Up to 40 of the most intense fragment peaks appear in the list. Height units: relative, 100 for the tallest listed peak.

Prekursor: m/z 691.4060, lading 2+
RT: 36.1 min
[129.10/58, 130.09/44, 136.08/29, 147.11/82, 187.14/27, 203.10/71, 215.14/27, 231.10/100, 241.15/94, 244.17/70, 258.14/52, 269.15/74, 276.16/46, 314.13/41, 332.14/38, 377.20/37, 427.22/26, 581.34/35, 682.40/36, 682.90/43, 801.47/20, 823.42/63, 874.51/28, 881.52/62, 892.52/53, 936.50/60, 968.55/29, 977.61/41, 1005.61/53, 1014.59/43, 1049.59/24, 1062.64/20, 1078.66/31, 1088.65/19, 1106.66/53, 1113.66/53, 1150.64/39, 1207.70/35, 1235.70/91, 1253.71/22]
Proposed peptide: (+26)-ELVGRPLTLTEK - medium
Measured neutral mass: 1380.797 Da
Identified fragments: 231.10 is int(TE) | 241.15 is a2 | 1235.70 is b11 | 147.11 is y1 | 269.15 is b2 | 203.10 is int(TE-CO) | 129.10 is y1-H2O | 1005.61 is b9 | 892.52 is b8 | 1113.66 is y10 | 1106.66 is b10 | 258.14 is y2-H2O | 276.16 is y2 | 130.09 is y1-NH3 | 682.90 is precursor-H2O++ isotope | 1014.59 is y9 | 977.61 is a9 | 377.20 is y3 | 682.40 is precursor-H2O++ | 1207.70 is a11 | 581.34 is b5 | 1078.66 is a10 | 874.51 is b8-H2O | 187.14 is int(LT-CO) | 215.14 is int(LT) | 801.47 is y7 | 1088.65 is b10-H2O

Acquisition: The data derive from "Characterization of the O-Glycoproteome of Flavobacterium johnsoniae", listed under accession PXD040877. The sample material stems from Flavobacterium johnsoniae UW101. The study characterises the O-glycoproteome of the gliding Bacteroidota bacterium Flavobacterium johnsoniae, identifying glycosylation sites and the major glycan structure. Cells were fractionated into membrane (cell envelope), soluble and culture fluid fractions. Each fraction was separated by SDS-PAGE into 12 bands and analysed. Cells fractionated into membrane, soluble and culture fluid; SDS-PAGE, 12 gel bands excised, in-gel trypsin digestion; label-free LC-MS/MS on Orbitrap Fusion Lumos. The protease used was trypsin. The instrument used was Orbitrap Fusion Lumos.